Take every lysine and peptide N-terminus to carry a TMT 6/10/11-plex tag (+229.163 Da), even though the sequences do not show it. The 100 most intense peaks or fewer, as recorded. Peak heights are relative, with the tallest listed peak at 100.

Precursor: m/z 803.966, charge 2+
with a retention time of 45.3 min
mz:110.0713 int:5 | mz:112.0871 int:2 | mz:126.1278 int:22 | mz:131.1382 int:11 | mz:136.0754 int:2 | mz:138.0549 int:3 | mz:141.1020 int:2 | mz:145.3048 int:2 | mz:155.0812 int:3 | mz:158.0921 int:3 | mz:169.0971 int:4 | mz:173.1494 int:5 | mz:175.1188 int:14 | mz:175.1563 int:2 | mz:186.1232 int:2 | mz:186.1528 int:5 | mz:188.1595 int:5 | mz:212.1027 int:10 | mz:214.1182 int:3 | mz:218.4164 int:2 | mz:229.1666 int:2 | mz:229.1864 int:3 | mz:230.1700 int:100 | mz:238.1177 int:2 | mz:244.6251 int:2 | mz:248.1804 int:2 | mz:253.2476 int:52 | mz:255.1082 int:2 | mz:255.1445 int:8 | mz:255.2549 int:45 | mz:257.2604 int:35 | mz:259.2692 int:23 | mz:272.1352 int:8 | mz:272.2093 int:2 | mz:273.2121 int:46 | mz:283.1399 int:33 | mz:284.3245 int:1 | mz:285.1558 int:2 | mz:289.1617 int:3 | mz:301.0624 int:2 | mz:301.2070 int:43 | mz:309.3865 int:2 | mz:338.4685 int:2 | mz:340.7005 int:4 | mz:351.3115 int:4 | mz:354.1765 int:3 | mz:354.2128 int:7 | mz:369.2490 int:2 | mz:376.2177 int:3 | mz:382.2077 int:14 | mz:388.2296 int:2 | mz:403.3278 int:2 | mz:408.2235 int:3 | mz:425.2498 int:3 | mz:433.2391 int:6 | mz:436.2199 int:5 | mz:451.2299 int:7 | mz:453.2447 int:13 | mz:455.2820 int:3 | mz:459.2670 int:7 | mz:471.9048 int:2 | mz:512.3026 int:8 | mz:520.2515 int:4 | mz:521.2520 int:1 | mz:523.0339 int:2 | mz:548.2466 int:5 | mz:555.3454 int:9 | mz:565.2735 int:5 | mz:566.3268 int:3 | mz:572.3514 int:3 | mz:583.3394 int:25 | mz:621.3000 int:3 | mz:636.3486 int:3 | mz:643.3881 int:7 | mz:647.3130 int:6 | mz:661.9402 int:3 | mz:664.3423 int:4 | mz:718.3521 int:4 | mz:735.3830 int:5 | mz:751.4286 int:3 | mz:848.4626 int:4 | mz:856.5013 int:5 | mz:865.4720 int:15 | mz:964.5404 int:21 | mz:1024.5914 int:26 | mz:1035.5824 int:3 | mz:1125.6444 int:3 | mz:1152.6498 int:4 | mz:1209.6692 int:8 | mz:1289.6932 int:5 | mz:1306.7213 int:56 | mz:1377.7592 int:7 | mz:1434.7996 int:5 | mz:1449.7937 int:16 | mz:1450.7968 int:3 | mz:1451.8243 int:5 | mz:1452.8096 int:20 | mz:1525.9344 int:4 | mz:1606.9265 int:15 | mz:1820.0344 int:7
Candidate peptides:
- APGGAPANVAIAVNR (prob. 99%)
PTMs: only the fixed ones; Chemical formula: C67[13C]4H120N21[15N]O20; Explained intensity: 59%; Backbone bonds with an ion: 13 of 14; Residues whose order the peaks leave open: P6-A7
Identified fragments: y1 = 175.1188; y2 = 289.1617; y3 = 388.2296; y4 = 459.2670; y5 = 572.3514; y6 = 643.3881; y8 = 856.5013; y10 = 1024.5914; y12 = 1152.6498; y13 = 1209.6692; y14 = 1306.7213; b1 = 301.2070; b3 = 455.2820; b4 = 512.3026; b5 = 583.3394; b7 = 751.4286; b8 = 865.4720; b9 = 964.5404; b10 = 1035.5824; y1-NH3 = 158.0921; y2-NH3 = 272.1352; y14-NH3 = 1289.6932; a1 = 273.2121; a5 = 555.3454; p = 1606.9265; int PGG = 212.1027; int PAN = 283.1399; int ANV = 285.1558; int APAN = 354.1765; int PANV = 382.2077; int PGGAPA = 451.2299; int PANVA = 453.2447; int PANVAI = 566.3268; imm(R-NH3) = 112.0871; cleaved tag = 230.1700; reporter = 126.1278; reporter = 131.1382

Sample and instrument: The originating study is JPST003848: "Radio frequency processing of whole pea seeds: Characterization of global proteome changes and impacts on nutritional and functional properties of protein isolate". In terms of species, the sample is from Lathyrus oleraceus subsp. oleraceus. The protease here was trypsin. Instrument: Q Exactive.